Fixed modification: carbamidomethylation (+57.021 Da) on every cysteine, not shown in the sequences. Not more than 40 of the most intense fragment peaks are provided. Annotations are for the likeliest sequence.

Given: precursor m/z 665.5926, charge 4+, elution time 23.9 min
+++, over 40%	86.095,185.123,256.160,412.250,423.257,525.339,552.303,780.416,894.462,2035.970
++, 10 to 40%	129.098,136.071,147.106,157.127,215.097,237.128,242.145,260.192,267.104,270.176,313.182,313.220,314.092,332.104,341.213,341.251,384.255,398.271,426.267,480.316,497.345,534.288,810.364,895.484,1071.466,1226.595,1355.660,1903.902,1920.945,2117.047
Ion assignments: 260.19 is y_2 +LK, 423.26 is y_3 +Y, 552.30 is y_4 +E, 780.42 is y_6 +DL, 894.46 is y_7 +N, 1226.60 is y_10 +FNA, 1355.66 is y_11 +E, 1920.95 is y_16, 2035.97 is y_17 +D, 426.27 is b_5, 525.34 is b_6 +V, 534.29 is y_4-H2O, 1903.90 is y_16-NH3, 2117.05 is y_18-H2O, 497.35 is a_6, 86.10 is imm L/I
Top candidate: LAALGVVDSEIVHEFNANDLEYLK [strong, 90%]
Mods: none; Intensity explained: 50%; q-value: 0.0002; Protein: Isoleucine--tRNA ligase (ileS, A0ABD7CE58); Residues: 273-296; Taxon: Helicobacter pylori; Measured neutral mass: 2658.341 Da

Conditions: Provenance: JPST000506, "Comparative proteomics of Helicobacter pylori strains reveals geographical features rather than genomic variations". Sample details: organism: Helicobacter pylori. Protease used: trypsin.